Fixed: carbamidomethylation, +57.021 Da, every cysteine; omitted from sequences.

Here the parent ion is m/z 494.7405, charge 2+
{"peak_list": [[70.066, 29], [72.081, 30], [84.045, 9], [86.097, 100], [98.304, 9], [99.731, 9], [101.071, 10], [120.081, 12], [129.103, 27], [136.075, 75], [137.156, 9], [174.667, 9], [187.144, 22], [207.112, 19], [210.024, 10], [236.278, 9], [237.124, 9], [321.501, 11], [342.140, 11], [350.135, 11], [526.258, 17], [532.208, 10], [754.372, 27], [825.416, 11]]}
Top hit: YADIYTSR
Assignment confidence: firm, 98%
Next best: -
Chemical formula: C44H65N11O15
Explained intensity: 53%
Ion assignments: 526.258 y4; 754.372 y6 +DI; 825.416 y7 +A; 350.135 b3 +YAD; 207.112 a2; 86.097 imm. L/I; 136.075 imm. Y

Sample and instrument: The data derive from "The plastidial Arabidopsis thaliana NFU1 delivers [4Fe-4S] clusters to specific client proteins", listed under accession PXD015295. Sampled organism(s): Arabidopsis thaliana. The sample: material: seedlings; time: 14 days; extract: anti-GFP co-immunoprecipitate. Proteins were cut into peptides with trypsin. Mass spectrometer: Q Exactive. The software merged each recognised isotope cluster into one peak at charge 1.